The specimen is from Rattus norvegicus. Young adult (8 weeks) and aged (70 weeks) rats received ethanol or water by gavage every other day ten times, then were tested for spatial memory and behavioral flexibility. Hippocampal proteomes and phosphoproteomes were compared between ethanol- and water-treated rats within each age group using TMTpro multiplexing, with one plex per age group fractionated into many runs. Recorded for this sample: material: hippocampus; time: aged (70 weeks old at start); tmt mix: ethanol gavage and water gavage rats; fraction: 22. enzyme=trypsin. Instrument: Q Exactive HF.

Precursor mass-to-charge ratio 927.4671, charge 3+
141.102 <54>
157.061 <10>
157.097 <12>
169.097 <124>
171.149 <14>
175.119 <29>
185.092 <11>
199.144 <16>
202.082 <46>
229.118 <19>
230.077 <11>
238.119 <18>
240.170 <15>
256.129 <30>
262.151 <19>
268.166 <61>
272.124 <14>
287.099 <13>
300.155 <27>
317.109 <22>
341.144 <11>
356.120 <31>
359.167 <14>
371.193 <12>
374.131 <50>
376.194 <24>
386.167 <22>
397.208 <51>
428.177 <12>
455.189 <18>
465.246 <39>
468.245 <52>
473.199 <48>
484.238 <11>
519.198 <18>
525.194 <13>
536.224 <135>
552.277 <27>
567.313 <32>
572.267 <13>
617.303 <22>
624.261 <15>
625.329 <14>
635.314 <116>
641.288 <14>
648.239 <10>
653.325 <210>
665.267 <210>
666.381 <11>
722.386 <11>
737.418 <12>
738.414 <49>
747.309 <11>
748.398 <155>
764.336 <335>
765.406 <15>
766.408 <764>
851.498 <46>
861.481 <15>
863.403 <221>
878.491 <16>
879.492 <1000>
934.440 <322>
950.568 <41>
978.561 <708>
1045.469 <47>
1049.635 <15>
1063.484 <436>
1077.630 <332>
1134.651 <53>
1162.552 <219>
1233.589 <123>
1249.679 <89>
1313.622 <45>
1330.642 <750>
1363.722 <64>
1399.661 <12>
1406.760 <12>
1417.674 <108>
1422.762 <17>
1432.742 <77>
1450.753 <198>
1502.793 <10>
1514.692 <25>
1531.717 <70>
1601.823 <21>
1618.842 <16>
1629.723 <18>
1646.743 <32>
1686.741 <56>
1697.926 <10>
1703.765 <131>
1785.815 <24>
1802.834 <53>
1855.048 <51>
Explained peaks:
- int. PA-CO, 141.10
- int. VG, 157.10
- int. PA, 169.10
- int. VV-CO, 171.15
- y1, 175.12
- int. SP, 185.09
- int. VV, 199.14
- int. NS, 202.08
- int. VE, 229.12
- int. DN, 230.08
- int. SPA-H2O, 238.12
- int. SPA, 256.13
- y2, 262.15
- int. PAV, 268.17
- int. VGD, 272.12
- int. GDN, 287.10
- int. AVE, 300.16
- int. DNS, 317.11
- y3-NH3, 359.17
- int. VVGD, 371.19
- int. GDNS, 374.13
- y3, 376.19
- int. VGDN, 386.17
- int. PAVE, 397.21
- b1, 465.25
- int. PAVEA, 468.25
- y4-NH3, 519.20
- y4, 536.22
- b2, 552.28
- int. PAVEAV, 567.31
- y11++, 617.30
- a3, 625.33
- b3-H2O, 635.31
- y5-NH3, 648.24
- b3, 653.33
- y5, 665.27
- a4, 738.41
- y6-NH3, 747.31
- b4-H2O, 748.40
- y6, 764.34
- b4, 766.41
- a5, 851.50
- b5-H2O, 861.48
- y7, 863.40
- b5, 879.49
- y8, 934.44
- a6, 950.57
- b6, 978.56
- y9-H2O, 1045.47
- a7, 1049.64
- y9, 1063.48
- b7, 1077.63
- b8, 1134.65
- y10, 1162.55
- y11, 1233.59
- b9, 1249.68
- y12-NH3, 1313.62
- y12, 1330.64
- b10, 1363.72
- y13-H2O, 1399.66
- y13, 1417.67
- a11, 1422.76
- b11-H2O, 1432.74
- b11, 1450.75
- y14-NH3, 1514.69
- y14, 1531.72
- b13-NH3, 1601.82
- b13, 1618.84
- y15-NH3, 1629.72
- y15, 1646.74
- y16-NH3, 1686.74
- y16, 1703.77
- y17-NH3, 1785.82
- y17, 1802.83
Assignment: [TMTpro]-C[Carbamidomethyl]STLLVVGDNSPAVEAVVEC[Carbamidomethyl]NSR (99%)
Modified residues: a TMTpro tag on the N-terminus, carbamidomethylation on C1 and carbamidomethylation on C20; Formula: C109[13C]7H195N31[15N]2O41S2; Theoretical neutral mass: 2779.3805 Da; Precursor error: -0.4 ppm; Explained intensity: 96%; Bond coverage: 22 of 22; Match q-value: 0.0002; Residues the ladder does not order: none